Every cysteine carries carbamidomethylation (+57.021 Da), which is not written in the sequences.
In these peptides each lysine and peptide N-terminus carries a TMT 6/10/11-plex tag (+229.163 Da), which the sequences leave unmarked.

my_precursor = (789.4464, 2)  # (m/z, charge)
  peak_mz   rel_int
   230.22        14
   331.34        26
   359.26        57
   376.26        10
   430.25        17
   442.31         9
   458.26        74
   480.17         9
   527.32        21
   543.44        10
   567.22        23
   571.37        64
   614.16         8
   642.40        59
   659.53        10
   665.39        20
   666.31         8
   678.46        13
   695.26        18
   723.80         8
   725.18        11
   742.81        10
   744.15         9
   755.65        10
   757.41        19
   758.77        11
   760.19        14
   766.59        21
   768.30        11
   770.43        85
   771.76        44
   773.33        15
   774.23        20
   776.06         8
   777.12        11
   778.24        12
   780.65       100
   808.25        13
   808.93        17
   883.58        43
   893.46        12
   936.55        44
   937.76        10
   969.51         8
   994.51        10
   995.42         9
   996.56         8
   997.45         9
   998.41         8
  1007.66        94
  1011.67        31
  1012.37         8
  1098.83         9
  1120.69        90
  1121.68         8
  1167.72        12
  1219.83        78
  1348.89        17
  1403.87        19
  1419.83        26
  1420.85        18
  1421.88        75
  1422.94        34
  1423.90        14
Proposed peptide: EVLAQLQSSFAR
Certainty: 0.99
Not ruled out: none in contention
Modifications: only the fixed ones; Monoisotopic mass: 1576.8776 Da; Precursor error: +0.4 ppm; Explained intensity: 60%; Backbone bonds with an ion: 9 of 11; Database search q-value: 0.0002; Protein's organism: Paratrimastix pyriformis; Order taken from the database: S9-A11
What each peak is: 480.17 y4 | 567.22 y5 +S | 695.26 y6 +Q | 936.55 y8 +QL | 1007.66 y9 +A | 1120.69 y10 +L | 1219.83 y11 +V | 359.26 b1 +E | 458.26 b2 +V | 571.37 b3 +L | 642.40 b4 +A | 770.43 b5 +Q | 883.58 b6 +L | 1011.67 b7 +Q | 1403.87 b11 | 376.26 y3-NH3 | 1167.72 b9-H2O | 331.34 a1 | 430.25 a2 | 543.44 a3 | 780.65 prec-H2O^2+ | 1121.68 y10 iso1

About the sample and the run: The origin of the sample is Paratrimastix pyriformis. Digestion enzyme: trypsin. Instrument: Orbitrap Fusion, CID. Fragment tolerance: 0.5 m/z.